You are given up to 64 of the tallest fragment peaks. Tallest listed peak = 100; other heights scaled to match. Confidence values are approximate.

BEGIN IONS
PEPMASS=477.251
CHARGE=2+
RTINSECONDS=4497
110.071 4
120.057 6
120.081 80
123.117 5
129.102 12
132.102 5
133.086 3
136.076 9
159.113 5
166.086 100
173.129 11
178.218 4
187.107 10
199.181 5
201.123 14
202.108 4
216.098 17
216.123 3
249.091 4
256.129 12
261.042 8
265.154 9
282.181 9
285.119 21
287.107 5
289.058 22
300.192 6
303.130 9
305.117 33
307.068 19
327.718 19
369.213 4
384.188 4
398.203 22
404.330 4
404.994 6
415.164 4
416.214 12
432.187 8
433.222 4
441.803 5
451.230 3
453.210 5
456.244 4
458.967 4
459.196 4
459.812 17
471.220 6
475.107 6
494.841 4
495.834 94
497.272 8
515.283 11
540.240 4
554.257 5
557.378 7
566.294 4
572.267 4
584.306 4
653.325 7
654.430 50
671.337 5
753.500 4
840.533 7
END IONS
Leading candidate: SQSIVSSVF
ID confidence: 99%
Other contenders: none
PTMs: none
Molecular formula: C42H68N10O15
Monoisotopic mass: 952.4866 Da
Matched intensity: 38%
Bond coverage: 6 of 8
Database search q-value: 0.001
Measured neutral mass: 952.487 Da
Order not shown by the fragments: S1-Q2
Identified fragments: imm(F) at 120.081; y1 at 166.086; b2 at 216.098; y2 at 265.154; int SIV-H2O at 282.181; b3-H2O at 285.119; int SIV at 300.192; b3 at 303.130; b4-H2O at 398.203; b4 at 416.214; b5-H2O at 497.272; b5 at 515.283; b6-H2O at 584.306; b7-H2O at 671.337

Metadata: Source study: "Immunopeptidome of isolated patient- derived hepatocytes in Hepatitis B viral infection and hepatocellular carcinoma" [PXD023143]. The sample was sourced from Homo sapiens. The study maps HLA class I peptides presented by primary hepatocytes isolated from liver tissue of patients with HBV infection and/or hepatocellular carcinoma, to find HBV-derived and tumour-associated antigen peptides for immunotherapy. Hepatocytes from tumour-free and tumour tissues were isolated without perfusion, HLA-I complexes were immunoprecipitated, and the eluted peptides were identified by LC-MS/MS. Sample details: extract: HLA-I bound peptides (immunoprecipitation). The peptides were analyzed without enzymatic digestion. Spectra were recorded on Orbitrap Fusion Lumos using HCD fragmentation.